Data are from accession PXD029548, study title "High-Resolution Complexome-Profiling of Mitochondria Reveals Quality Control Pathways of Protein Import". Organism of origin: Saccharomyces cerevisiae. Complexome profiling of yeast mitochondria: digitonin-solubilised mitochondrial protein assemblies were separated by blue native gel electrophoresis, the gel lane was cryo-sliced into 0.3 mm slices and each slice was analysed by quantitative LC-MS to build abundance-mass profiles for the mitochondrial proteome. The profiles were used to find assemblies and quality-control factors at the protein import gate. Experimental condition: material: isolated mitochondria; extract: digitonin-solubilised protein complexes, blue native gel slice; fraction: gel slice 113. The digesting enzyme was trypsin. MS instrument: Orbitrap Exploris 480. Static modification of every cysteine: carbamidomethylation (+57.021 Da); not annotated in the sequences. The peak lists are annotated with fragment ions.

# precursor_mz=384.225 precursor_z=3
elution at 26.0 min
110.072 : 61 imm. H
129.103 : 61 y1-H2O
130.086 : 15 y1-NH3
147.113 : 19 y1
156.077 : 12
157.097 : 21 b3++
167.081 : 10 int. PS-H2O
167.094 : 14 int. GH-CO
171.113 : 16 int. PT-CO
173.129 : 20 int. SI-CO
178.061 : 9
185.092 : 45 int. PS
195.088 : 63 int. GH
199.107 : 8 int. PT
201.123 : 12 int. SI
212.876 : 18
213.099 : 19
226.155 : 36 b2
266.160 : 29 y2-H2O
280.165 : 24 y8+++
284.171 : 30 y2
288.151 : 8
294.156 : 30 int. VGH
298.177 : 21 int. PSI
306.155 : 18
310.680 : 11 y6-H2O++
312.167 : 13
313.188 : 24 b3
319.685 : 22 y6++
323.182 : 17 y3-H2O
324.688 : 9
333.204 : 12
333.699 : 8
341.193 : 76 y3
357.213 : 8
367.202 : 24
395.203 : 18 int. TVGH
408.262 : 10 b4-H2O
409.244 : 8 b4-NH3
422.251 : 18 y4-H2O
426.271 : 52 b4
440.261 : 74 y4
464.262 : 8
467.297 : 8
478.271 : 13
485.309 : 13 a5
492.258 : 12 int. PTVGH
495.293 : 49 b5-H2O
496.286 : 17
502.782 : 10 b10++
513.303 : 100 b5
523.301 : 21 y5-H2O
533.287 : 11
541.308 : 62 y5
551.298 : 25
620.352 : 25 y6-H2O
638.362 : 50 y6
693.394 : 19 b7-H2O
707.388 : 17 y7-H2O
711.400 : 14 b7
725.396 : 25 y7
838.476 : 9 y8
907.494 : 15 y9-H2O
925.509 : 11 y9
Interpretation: KPSISPTVGHK (high, 99%)
Chemical formula: C51H87N15O15 | Calculated monoisotopic mass: 1149.6506 Da | Bond coverage: 9 of 10 | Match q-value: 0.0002 | Source protein: ATP-dependent permease MDL2, mitochondrial (MDL2, P33311) | Protein positions: 428-438